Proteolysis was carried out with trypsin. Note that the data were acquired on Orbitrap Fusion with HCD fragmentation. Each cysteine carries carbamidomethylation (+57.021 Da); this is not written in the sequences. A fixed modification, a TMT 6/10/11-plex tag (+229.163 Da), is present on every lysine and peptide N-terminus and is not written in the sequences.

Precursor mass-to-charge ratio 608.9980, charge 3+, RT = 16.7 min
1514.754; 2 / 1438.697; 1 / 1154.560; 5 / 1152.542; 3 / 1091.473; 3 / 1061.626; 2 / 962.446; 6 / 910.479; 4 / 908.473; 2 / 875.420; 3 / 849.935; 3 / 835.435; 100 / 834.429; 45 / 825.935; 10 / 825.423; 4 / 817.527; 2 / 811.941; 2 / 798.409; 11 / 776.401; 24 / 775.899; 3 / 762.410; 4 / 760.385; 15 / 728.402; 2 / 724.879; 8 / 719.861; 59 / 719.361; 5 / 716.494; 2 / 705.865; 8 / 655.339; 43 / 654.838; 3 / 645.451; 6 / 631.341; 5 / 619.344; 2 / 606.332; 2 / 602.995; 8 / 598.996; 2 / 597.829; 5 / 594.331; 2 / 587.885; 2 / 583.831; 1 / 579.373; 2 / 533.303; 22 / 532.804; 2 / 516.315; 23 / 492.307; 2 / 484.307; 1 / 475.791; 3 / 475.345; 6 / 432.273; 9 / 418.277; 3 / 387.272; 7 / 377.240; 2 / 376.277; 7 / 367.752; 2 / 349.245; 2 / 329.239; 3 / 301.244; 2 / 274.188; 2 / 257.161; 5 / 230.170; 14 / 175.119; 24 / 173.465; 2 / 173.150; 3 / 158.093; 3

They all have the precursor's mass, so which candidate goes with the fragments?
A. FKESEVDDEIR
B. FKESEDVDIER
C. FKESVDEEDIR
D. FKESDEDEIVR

D
Matched b and y ions: 10 for A, 12 for B, 10 for C and 19 for D.

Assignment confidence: 99%
Assigned peaks:
158.09 y_1-17
175.12 y_1
230.17 whole tag
257.16 y_2-17
274.19 y_2
349.25 a_1
367.75 b_2^2+
377.24 b_1
387.27 y_3
432.27 b_3^2+
475.79 b_4^2+
516.32 y_4
533.30 b_5^2+
597.83 b_6^2+
603.00 precursor-18^3+
631.34 y_5
655.34 b_7^2+
716.49 b_2-18
719.86 b_8^2+
724.88 y_10^2+
760.39 y_6
776.40 b_9^2+
825.94 b_10^2+
875.42 y_7
962.45 y_8